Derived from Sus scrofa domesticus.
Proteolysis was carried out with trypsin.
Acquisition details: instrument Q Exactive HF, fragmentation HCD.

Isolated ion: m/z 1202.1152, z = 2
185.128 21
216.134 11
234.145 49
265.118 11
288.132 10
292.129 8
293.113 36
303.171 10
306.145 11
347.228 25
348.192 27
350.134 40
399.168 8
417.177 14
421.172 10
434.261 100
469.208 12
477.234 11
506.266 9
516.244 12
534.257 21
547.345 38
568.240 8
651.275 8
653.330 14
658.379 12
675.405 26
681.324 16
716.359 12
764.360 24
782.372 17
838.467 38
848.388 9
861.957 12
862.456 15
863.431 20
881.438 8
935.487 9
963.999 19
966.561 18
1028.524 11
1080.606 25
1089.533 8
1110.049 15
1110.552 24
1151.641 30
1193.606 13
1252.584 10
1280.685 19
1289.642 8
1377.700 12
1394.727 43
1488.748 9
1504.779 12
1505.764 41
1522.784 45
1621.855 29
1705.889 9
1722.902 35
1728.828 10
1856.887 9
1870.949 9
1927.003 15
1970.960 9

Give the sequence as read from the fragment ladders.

The precursor appears at m/z 1202.1152 with charge 2+; its neutral mass is 2402.216 Da.

The y series goes from the C-terminus, and its starting value is water plus a proton (19.018):
y2 234.145: +215.127 = maybe K + S; order not shown
y3 347.228: +113.083 = L/I
y4 434.261: +87.033 = S
y5 547.345: +113.084 = L/I
y6 675.405: +128.060 = Q
y7 838.467: +163.062 = Y
y8 966.561: +128.094 = K
y9 1080.606: +114.045 = N
y10 1151.641: +71.035 = A
y11 1280.685: +129.044 = E
y12 1394.727: +114.042 = N
y13 1522.784: +128.057 = Q
y14 1621.855: +99.071 = V
y15 1722.902: +101.047 = T
y17 1927.003: +204.101 = maybe F + G; order not shown
From the final y ion to the whole peptide (MH+): 476.22 = a gap, left open

b ladder, read from the N-terminal end, beginning with a proton (1.007):
b2 185.128: +184.121 = maybe A + L/I; order not shown
b3 348.192: +163.064 = Y
b4 477.234: +129.042 = E
b5 534.257: +57.023 = G
b6 681.324: +147.067 = F
b7 782.372: +101.048 = T
b8 881.438: +99.066 = V
b(n) 1252.584: +371.146 = a gap, left open
b(n) 1728.828: +476.244 = a gap, left open
b(n) 1856.887: +128.059 = Q

Putting the steps together: [184.121]YEGFTVQNEANKYQLSL[215.127]. This is not a full sequence. Read L as L or I.

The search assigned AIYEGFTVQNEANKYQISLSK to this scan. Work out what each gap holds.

184.121: AI, 184.121 by calculation
215.127: SK, 215.127 by calculation
The whole peptide comes to 2402.212 Da, against 2402.216 measured.

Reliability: high, 99%
Fragment matches:
185.128	b2
216.134	y2-H2O
234.145	y2
265.118	internal YE-CO
288.132	internal GFT-H2O
292.129	internal YQ
293.113	internal YE
306.145	internal GFT
347.228	y3
348.192	b3
350.134	internal YEG
434.261	y4
477.234	b4
516.244	b5-H2O
534.257	b5
547.345	y5
653.330	a6
658.379	y6-NH3
675.405	y6
681.324	b6
764.360	b7-H2O
782.372	b7
838.467	y7
861.957	y15^2
862.456	y15^2+i
863.431	b8-H2O
881.438	b8
935.487	y16^2
963.999	y17^2
966.561	y8
1028.524	y18^2
1080.606	y9
1110.049	y19^2
1110.552	y19^2+i
1151.641	y10
1193.606	p-NH3^2
1252.584	b11
1280.685	y11
1377.700	y12-NH3
1394.727	y12
1504.779	y13-H2O
1505.764	y13-NH3
1522.784	y13
1621.855	y14
1705.889	y15-NH3
1722.902	y15
1728.828	b15
1856.887	b16
1927.003	y17